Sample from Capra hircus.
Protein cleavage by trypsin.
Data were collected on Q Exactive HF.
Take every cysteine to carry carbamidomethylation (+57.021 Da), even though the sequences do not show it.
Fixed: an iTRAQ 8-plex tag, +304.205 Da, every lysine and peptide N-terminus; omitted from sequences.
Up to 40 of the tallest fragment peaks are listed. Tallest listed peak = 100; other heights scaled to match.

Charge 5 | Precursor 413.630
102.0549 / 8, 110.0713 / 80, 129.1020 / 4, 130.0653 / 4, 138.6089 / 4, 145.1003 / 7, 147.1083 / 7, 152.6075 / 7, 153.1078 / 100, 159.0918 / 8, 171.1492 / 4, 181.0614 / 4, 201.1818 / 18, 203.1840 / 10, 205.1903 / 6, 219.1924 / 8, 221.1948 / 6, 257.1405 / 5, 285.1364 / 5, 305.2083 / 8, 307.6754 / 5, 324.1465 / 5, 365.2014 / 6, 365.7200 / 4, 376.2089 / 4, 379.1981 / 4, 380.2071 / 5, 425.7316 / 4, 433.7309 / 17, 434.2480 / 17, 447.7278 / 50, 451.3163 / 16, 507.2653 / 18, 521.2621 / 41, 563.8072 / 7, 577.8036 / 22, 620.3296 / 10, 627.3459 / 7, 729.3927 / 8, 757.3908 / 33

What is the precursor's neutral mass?
2063.114 Da, where the mass equals 5 times (m/z − 1.00728).

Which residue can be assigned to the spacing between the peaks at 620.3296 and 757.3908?
The match is histidine (H): gap 137.0612, residue mass 137.0589.

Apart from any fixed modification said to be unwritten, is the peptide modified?
Yes, namely oxidation on M10.

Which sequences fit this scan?
EWHHFLVVNM(ox)K [0.99]

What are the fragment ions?
110.0713	H immonium
447.7278	b4^2+
521.2621	b5^2+
757.3908	b3
577.8036	b6^2+
451.3163	y1
620.3296	b2
102.0549	E immonium
729.3927	a3
159.0918	W immonium
324.1465	internal WH
379.1981	b3^2+

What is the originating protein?
Phosphatidylethanolamine-binding protein 1 (A0A8C2RCS8), residues 83 to 93 (shared; other genes: 3).